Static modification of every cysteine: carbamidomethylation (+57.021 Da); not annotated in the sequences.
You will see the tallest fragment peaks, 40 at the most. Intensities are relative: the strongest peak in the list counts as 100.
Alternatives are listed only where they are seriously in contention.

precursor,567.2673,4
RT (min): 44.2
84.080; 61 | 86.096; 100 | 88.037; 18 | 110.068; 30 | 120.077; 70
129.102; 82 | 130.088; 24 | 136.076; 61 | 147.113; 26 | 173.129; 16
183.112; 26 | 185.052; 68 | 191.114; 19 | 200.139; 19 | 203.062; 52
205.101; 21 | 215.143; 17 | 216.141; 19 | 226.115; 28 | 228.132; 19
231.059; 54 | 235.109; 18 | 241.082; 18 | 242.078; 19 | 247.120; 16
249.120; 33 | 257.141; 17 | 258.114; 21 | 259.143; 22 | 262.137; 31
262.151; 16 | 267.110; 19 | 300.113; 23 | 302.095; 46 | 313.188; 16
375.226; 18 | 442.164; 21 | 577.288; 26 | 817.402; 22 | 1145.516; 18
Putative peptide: DDAFESLNLDPSKQESDLDK - 0.90
Modifications: none; Formula: C95H148N24O40; Precursor mass error: +5.1 ppm; Bond coverage: 6 of 19; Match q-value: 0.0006; Source protein: SPOR domain-containing protein (F7218_00255, A0A7K1NY59); Position in protein: 73-92; Protein's organism: Helicobacter pylori; Measured neutral mass: 2265.040 Da; Residues the ladder does not order: F4-E15, S16-D17
Ions assigned:
* 84.080 = immonium K-17
* 86.096 = immonium L/I
* 129.102 = y1-18
* 130.088 = y1-17
* 147.113 = y1
* 231.059 = b2
* 262.137 = y2
* 302.095 = b3
* 313.188 = internal PSK
* 375.226 = y3
* 577.288 = y5

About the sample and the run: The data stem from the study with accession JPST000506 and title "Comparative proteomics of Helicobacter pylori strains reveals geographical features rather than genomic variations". Sample details: organism: Helicobacter pylori. Protease used: trypsin.